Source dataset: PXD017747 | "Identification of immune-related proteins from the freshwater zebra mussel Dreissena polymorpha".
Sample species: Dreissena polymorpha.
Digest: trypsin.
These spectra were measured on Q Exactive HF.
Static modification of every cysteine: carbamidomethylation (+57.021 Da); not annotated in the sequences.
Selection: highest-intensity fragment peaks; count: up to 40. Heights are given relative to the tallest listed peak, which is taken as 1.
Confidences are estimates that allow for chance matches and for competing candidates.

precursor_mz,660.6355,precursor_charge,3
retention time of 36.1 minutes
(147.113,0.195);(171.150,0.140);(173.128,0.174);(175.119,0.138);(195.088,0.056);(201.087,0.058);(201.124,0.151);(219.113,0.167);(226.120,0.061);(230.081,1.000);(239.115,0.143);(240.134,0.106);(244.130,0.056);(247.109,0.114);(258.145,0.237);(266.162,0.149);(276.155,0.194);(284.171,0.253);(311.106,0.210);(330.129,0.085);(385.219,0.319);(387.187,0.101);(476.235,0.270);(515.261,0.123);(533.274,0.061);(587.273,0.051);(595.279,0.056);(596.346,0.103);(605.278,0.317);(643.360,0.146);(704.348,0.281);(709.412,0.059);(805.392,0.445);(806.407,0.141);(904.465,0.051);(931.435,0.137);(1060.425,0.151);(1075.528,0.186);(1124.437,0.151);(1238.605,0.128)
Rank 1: YM[Oxidation]TSDKYGNVTVEAEEK (confidence 0.99)
Mods: oxidation on M2
Molecular formula: C84H130N20O33S
Error: +0.8 ppm
Cleavages seen: 9 of 16
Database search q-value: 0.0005
Source protein: Fascin (DPMN_023724, A0A9D4LMM8)
Protein positions: 70-86
Protein's organism: Dreissena polymorpha
Residues the ladder does not order: Y1-M2, T3-Y7, G8-N9, A14-E15
Matched peaks:
147.11	y_1
247.11	b_2-CH4SO
258.15	y_2-H2O
276.16	y_2
311.11	b_2
330.13	internal EAE
387.19	y_3-H2O
476.24	y_4
587.27	y_5-H2O
605.28	y_5
704.35	y_6
805.39	y_7
904.47	y_8
1075.53	y_10